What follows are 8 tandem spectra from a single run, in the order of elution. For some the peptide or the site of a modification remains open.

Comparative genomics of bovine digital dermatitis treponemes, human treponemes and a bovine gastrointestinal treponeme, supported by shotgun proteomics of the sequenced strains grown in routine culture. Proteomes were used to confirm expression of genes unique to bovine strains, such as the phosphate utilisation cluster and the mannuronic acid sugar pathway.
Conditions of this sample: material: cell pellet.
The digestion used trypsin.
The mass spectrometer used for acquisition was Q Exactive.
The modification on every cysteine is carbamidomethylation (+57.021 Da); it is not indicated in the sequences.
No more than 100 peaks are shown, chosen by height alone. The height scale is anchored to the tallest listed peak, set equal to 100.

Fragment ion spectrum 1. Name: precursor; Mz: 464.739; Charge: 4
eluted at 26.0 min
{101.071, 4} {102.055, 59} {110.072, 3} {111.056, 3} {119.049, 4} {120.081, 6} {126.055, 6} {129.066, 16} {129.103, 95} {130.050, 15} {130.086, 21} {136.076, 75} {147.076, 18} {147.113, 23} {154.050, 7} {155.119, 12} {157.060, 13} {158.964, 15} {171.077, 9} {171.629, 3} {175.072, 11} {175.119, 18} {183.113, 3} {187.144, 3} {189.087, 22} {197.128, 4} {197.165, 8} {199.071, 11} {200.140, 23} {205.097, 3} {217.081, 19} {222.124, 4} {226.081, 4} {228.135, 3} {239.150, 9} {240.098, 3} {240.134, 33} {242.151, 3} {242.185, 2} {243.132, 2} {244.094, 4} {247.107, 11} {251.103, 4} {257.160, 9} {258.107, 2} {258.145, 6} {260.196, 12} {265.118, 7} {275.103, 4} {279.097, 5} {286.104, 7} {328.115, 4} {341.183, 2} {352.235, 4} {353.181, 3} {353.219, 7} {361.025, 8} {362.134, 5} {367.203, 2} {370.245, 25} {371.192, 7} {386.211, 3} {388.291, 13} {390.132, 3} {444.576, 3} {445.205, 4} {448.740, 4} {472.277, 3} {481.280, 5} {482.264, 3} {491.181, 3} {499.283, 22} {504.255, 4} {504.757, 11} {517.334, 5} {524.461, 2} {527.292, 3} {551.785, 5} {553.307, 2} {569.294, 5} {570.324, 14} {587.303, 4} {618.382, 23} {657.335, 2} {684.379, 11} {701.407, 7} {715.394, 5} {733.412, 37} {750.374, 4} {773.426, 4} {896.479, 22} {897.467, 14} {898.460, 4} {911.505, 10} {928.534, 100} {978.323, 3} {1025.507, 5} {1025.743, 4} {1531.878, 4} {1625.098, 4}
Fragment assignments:
y1 +K	147.113
y2 +L	260.196
y3 +K	388.291
y4 +E	517.334
y5 +T	618.382
y6 +D	733.412
y6 2+	367.203
y7 +Y	896.479
y7 2+	448.740
y8 +E	1025.507
b2 +KQ	257.160
b3 +I	370.245
b4 +E	499.283
b5 +A	570.324
y1-H2O	129.103
y1-NH3	130.086
y2-H2O	242.185
y6-H2O	715.394
y8-H2O 2+	504.255
b2-H2O	239.150
b2-NH3	240.134
b3-H2O	352.235
b3-NH3	353.219
b4-H2O	481.280
b4-NH3	482.264
int QIE-H2O	353.181
int QIE	371.192
int TEKL	472.277
Imm-Q	101.071
Imm-E	102.055
Imm-Y	136.076
Leading candidate: KQIEASSSEYDTEKLK
P(correct): 0.99
Elemental formula: C79H130N20O31 | Cleavages seen: 12 of 15 | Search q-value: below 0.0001

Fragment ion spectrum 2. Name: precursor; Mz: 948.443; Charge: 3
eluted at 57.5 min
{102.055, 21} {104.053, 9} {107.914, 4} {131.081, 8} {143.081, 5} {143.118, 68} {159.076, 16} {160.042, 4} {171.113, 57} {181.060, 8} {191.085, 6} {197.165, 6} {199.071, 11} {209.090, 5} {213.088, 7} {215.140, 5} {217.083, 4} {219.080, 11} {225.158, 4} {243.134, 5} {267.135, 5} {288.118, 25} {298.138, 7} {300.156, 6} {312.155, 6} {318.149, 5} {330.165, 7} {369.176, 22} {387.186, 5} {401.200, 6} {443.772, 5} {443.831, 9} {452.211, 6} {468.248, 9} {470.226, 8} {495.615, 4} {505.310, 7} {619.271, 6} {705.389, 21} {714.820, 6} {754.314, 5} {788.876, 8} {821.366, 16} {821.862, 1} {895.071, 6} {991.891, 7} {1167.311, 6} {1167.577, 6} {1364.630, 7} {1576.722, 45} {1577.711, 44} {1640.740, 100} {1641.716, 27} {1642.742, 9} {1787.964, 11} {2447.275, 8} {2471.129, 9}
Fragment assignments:
y4	505.310
y6 +AE	705.389
y10	1167.577
y12 2+ +TC	714.820
y14 +PD	1640.740
b2 +GL	171.113
b3 +E	300.156
b4 +S	387.186
y14-CH4SO	1576.722
b4-H2O	369.176
b5-H2O	468.248
a2	143.118
int SA-CO	131.081
int SA	159.076
int SM-CO	191.085
int ES-H2O	199.071
int PD	213.088
int LE-CO	215.140
int ES	217.083
int SM	219.080
int LE	243.134
int SAE	288.118
int VPD	312.155
int SMV	318.149
int LES	330.165
int SAEI	401.200
Imm-E	102.055
Imm-M	104.053
Leading candidate: GLESVSAEISMVPDTCM[Oxidation]SLDAETTRK
P(correct): 0.90
Elemental formula: C115H195N31O46S3 | Cleavages seen: 8 of 25 | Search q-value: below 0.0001

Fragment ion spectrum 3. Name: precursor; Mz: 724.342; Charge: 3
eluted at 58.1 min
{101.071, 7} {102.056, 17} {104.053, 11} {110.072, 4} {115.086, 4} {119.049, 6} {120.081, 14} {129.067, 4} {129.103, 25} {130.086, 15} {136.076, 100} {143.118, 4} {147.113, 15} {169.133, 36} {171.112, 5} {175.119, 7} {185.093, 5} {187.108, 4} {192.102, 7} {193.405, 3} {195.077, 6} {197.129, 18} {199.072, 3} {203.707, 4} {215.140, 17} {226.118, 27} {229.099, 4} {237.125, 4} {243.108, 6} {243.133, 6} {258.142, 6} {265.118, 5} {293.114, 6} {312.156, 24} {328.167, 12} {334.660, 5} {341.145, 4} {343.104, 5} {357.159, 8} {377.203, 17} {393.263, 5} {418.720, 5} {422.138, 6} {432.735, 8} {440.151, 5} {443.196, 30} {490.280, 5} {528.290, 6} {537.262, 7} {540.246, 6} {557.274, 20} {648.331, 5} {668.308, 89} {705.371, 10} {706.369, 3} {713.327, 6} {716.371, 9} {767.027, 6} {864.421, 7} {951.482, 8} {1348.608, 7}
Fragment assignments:
y1 +K	147.113
y3 +TE	377.203
y4 +L	490.280
y6 +TN	705.371
b2 +MP	229.099
b3 +V	328.167
b4 +D	443.196
b5 +P	540.246
b6 +Q	668.308
b8 +PV	864.421
y1-H2O	129.103
y1-NH3	130.086
y2-H2O	258.142
int PV-CO	169.133
int PV	197.129
int LT	215.140
int PQ	226.118
int YT	265.118
int PVD	312.156
int DPQ	341.145
int PVDPQ	537.262
Imm-Q	101.071
Imm-E	102.056
Imm-M	104.053
Imm-Y	136.076
y6 13C	706.369
Leading candidate: MPVDPQPVYEM[Oxidation]YTNLTEK
P(correct): 0.98
Elemental formula: C96H147N21O32S2 | Cleavages seen: 10 of 17 | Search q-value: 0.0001

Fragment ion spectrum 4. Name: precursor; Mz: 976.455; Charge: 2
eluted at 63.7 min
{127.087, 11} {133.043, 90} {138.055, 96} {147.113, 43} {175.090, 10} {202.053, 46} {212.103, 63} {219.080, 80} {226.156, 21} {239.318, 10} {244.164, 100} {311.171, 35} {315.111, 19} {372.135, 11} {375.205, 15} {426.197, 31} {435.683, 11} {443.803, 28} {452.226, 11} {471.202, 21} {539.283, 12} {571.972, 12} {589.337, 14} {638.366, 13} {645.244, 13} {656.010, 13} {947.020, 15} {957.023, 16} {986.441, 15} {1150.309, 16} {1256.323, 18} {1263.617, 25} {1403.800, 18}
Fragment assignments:
y1 +K	147.113
y2 +P	244.164
y3 +M	375.205
y5 +IT	589.337
y11	1263.617
b2 +AM[Oxidation]	219.080
y2-H2O	226.156
b3-CH4SO	315.111
int PNV	311.171
int CPN	372.135
int PNVD	426.197
int CPNV	471.202
int PNVDL	539.283
Imm-C(cam)	133.043
Leading candidate: AM[Oxidation]CPNVDLVTMDITMPK
P(correct): 0.90
Elemental formula: C81H138N20O27S4 | Cleavages seen: 6 of 16 | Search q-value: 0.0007

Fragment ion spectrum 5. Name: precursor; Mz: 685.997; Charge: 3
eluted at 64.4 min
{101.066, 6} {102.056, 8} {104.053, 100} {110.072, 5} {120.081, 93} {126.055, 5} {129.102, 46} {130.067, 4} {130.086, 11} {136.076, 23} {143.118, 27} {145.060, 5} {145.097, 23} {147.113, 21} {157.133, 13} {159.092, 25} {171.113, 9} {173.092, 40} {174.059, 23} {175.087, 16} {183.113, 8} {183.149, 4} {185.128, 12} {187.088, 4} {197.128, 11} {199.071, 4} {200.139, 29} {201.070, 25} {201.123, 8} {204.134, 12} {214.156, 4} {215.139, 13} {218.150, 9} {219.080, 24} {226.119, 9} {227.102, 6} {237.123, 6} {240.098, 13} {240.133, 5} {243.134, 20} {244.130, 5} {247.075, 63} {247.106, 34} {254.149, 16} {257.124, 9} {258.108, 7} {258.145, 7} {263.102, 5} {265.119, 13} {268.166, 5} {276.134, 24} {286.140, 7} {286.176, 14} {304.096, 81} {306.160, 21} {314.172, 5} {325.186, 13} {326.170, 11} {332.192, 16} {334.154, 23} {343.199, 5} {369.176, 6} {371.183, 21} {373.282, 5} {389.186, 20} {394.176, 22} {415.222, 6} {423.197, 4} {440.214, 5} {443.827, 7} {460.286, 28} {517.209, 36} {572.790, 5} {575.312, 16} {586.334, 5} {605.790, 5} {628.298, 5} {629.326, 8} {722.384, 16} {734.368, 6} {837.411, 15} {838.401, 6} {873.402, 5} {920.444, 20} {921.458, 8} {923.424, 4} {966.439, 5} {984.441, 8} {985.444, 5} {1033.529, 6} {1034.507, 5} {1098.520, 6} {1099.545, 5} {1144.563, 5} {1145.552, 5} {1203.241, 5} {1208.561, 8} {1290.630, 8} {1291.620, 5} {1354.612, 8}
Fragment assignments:
y1 +K	147.113
y2 +A	218.150
y3 +N	332.192
y4 +K	460.286
y5 +D	575.312
y6 +F	722.384
y7 +D	837.411
y8 +M[Oxidation]	984.441
y12 2+	734.368
b2 +MD	247.075
b3 +G	304.096
y1-H2O	129.102
y1-NH3	130.086
y2-H2O	200.139
y2-NH3	201.123
y2-NH3 2+	101.066
y8-CH4SO	920.444
y8-H2O	966.439
y9-CH4SO	1033.529
y10-NH3	1208.561
y11-CH4SO	1290.630
a2	219.080
int ITA-H2O	268.166
int DGI	286.140
int ITA	286.176
int ALE	314.172
int GITA	343.199
int QIM[Oxidation]	389.186
int TALE	415.222
Imm-E	102.056
Imm-M	104.053
Imm-F	120.081
y8 13C	985.444
Leading candidate: MDGITALEQIM[Oxidation]DFDKNAK
P(correct): 0.99
Elemental formula: C87H142N22O31S2 | Cleavages seen: 11 of 17 | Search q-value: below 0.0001

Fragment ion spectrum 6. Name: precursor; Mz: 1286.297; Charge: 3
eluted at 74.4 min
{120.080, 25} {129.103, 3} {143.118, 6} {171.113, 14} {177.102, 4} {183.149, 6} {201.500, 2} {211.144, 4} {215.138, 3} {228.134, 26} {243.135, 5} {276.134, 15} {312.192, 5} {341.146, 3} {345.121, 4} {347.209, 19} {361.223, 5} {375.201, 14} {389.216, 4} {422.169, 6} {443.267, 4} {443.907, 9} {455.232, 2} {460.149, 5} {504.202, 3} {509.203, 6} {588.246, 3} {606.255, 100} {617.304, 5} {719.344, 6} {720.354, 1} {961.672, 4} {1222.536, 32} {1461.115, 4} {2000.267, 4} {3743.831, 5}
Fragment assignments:
y3 +CDK	422.169
y4 +S	509.203
y5 +P	606.255
y6 +I	719.344
y10	1222.536
b2 +VA	171.113
b3 +G	228.134
b4 +F	375.201
y1-H2O	129.103
y5-H2O	588.246
a2	143.118
a4	347.209
int PI-CO	183.149
int PI	211.144
int IT	215.138
int IE	243.135
int AGF	276.134
int PIT	312.192
int PNE	341.146
int PSC	345.121
int AGFI	389.216
int PSCD	460.149
Imm-F	120.080
Leading candidate: VAGFIEPITEQDYEFVDNIKGGVIPNEYIPSCDK
P(correct): 0.60

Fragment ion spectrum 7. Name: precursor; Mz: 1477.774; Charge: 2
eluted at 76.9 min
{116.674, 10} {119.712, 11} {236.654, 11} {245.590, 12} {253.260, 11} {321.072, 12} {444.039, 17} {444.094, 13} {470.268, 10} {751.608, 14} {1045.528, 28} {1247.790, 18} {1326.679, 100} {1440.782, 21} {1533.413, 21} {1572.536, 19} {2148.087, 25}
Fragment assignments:
y10	1045.528
y13 +PAI	1326.679
b4	470.268
Leading candidate: ILQDISEGAGDLTTTLPAIGGEEIANLSR
P(correct): 0.60

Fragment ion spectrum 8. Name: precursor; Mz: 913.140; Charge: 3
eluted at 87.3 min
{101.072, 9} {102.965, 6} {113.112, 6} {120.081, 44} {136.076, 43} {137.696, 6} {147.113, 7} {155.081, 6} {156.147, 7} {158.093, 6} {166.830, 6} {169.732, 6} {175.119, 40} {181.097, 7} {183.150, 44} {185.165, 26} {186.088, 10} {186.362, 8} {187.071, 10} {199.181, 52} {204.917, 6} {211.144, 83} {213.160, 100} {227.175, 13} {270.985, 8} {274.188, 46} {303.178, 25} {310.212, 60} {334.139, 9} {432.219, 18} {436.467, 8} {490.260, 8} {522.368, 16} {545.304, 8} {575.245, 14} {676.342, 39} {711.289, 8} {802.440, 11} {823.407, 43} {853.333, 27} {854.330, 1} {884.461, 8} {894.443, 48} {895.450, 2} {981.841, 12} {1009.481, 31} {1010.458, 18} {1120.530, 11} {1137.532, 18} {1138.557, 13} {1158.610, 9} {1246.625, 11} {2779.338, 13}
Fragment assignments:
y1 +R	175.119
y3 +GA	303.178
y4 +E	432.219
y5 +L	545.304
y6 +M	676.342
y7 +F	823.407
y8 +A	894.443
y9 +D	1009.481
y10 +Q	1137.532
b2 +VL	213.160
y1-NH3	158.093
a2	185.165
int PG	155.081
int IP-CO	183.150
int GE	187.071
int LI-CO	199.181
int IP	211.144
int LI	227.175
int PIV	310.212
int FGE	334.139
int PGSFGE	575.245
Imm-Q	101.072
Imm-F	120.081
Imm-Y	136.076
y8 13C	895.450
Leading candidate: VLIPIVPGSFGEYDLQDAFMLEGAR
P(correct): 0.90
Elemental formula: C126H193N29O37S | Cleavages seen: 10 of 24 | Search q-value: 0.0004